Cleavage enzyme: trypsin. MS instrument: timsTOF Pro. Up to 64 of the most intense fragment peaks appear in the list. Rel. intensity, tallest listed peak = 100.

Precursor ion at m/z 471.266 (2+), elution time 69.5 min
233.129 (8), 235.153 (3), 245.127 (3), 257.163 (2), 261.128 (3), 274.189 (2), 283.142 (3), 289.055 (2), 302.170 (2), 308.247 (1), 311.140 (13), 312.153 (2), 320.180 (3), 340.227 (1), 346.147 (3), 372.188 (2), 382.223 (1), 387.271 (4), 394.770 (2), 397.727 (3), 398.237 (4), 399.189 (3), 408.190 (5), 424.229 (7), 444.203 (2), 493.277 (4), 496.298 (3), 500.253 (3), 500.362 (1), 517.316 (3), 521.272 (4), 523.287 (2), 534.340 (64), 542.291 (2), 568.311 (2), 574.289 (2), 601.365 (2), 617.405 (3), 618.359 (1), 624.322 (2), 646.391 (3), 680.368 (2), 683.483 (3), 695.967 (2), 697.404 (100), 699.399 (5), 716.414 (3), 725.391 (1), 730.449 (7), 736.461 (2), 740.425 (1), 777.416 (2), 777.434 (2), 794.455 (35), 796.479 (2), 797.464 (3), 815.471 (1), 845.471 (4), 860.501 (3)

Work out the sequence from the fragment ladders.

The 2+ precursor ion, m/z 471.266, has neutral mass 940.517 Da.

y ions in order from the C-terminus, measured from water plus a proton (19.018):
y2 274.189: +255.171 = a gap, perhaps R + V
y3 387.271: +113.082 = L/I
y4 534.340: +147.069 = F
y5 697.404: +163.064 = Y
y6 794.455: +97.051 = P
From the last y ion up to MH+: 147.07 = F

We read the b series from the N-terminus, starting from a proton (1.007):
b2 245.127: +244.120 = a gap, perhaps F + P, or L/I + M
b3 408.190: +163.063 = Y

So far the sequence reads FPYFL[255.171], with masses in place of the unread parts. L = Leu or Ile.

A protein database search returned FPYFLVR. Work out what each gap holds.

255.171 = VR (calculated 255.170)
Total: 940.517 Da calculated, 940.517 Da from the precursor.

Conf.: 0.98
Fragment assignments:
- b2, 245.127
- y2-17, 257.163
- y2, 274.189
- int YF-28, 283.142
- int YF, 311.140
- y3, 387.271
- y6(2+), 397.727
- b3, 408.190
- y4-17, 517.316
- int PYFL, 521.272
- int YFLV, 523.287
- y4, 534.340
- y5-17, 680.368
- y5, 697.404
- y6-17, 777.434
- y6, 794.455